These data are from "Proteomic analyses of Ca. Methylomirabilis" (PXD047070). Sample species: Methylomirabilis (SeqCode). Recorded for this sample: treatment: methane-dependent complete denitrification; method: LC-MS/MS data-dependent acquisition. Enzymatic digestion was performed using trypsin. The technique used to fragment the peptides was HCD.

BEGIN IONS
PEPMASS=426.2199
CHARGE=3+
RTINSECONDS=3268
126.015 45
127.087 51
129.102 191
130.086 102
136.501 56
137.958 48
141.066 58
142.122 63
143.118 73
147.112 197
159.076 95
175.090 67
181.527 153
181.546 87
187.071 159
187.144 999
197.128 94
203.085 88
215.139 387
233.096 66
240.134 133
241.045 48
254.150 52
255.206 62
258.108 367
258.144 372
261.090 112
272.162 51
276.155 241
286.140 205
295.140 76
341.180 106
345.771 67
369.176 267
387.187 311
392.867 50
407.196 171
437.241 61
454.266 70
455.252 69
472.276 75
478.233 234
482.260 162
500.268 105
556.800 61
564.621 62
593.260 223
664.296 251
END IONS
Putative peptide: TIGDLIADAMEK
Chance of being right: 99%
Also possible: none
Modified residues: none
Molecular formula: C54H93N13O20S
Calculated mass: 1275.6381 Da
Mass error: -0.1 ppm
Assigned peaks:
147.112	y1
276.155	y2
407.196	y3
478.233	y4
593.260	y5
664.296	y6
215.139	b2
272.162	b3
387.187	b4
500.268	b5
129.102	y1-H2O
130.086	y1-NH3
258.144	y2-H2O
197.128	b2-H2O
254.150	b3-H2O
369.176	b4-H2O
482.260	b5-H2O
187.144	a2
472.276	a5
159.076	AD-CO internal
175.090	AM-CO internal
187.071	AD internal
203.085	AM internal
233.096	ME-CO internal
258.108	ADA internal
261.090	ME internal
286.140	IGD internal